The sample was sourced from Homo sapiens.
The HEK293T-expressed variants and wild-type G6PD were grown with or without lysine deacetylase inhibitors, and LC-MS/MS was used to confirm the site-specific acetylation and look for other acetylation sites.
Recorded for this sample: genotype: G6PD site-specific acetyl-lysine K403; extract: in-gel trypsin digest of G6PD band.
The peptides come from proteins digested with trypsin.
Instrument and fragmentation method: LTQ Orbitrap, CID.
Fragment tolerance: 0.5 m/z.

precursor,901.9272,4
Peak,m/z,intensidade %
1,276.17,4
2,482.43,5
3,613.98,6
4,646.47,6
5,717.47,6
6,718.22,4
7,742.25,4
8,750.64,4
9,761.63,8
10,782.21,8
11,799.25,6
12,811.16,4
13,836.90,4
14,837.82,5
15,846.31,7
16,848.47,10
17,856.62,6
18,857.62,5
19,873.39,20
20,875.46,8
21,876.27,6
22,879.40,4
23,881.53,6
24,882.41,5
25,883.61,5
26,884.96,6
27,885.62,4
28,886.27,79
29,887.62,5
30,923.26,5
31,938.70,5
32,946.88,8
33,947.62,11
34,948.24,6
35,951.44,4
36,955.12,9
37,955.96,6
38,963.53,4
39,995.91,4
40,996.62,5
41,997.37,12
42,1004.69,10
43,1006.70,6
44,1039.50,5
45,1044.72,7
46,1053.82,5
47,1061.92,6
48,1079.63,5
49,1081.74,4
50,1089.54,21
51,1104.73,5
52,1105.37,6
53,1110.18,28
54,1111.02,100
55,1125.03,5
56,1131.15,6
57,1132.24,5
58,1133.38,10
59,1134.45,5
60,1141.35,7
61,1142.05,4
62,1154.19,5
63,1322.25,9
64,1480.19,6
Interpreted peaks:
* 276.17 = y2
* 482.43 = y8^2+
* 646.47 = y5
* 717.47 = y13^2+
* 848.47 = b14^2+
* 951.44 = b8
* 955.12 = y17^2+
* 963.53 = y8
* 1004.69 = y18^2+
* 1079.63 = b9
* 1110.18 = b29^3+
* 1141.35 = y20^2+
Proposed sequence: DVMQNHLLQMLC[Carbamidomethyl]LVAM[Oxidation]EKPASTNSDDVRDEK with an M+1 precursor (60%) / DVMQNHLLQMLC[Carbamidomethyl]LVAM[Oxidation]EKPASTN[Deamidated]SDDVRDEK (15%) / DVMQNHLLQM[Oxidation]LC[Carbamidomethyl]LVAMEKPASTN[Deamidated]SDDVRDEK (10%)
Taxon: Homo sapiens